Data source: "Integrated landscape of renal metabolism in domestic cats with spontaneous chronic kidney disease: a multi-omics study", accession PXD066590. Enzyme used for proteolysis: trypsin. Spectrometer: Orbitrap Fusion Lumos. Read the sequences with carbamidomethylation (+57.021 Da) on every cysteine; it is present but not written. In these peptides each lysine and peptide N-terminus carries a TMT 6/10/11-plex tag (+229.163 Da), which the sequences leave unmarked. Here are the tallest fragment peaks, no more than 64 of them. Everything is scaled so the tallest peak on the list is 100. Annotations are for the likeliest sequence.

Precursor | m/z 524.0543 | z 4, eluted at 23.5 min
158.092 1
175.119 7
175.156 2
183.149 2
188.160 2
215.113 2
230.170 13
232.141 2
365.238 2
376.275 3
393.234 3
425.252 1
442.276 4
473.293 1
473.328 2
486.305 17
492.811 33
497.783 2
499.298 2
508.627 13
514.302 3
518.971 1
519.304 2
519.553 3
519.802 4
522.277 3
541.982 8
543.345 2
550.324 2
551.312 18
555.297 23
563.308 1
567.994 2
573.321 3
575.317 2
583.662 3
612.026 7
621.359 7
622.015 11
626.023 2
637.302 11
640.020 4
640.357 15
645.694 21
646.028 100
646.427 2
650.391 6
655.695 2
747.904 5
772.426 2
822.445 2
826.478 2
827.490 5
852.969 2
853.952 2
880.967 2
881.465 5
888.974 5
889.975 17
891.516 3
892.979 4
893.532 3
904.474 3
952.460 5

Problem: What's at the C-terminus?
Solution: Arginine, R.

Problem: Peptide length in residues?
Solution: A total of 12 residues.

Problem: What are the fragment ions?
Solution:
m/z 158.092: y1-NH3+
m/z 175.119: y1+
m/z 215.113: y2-NH3+
m/z 230.170: cleaved tag
m/z 232.141: y2+
m/z 365.238: a1+
m/z 393.234: b1+
m/z 425.252: y4-NH3+
m/z 442.276: y4+
m/z 486.305: y9+++
m/z 492.811: y7++
m/z 497.783: b4++
m/z 508.627: b7+++
m/z 519.553: p-H2O++++
m/z 519.802: p-NH3++++
m/z 522.277: b2+
m/z 543.345: internal GKQ
m/z 550.324: y8++
m/z 551.312: b8+++
m/z 555.297: b5++
m/z 583.662: b9+++
m/z 621.359: b10+++
m/z 637.302: b3+

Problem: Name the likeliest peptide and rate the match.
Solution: YEDKDGKQPIGR
ID confidence: 0.99
Close rivals: -

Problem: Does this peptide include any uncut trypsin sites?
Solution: Missed sites: 2, after K4 and K7.

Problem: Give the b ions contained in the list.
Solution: b1, b2, b3, b4, b5, b7, b8, b9 and b10.

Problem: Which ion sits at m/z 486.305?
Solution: What appears at m/z 486.305 is y9+++, namely the last 9 residues (KDGKQPIGR), charge 3+.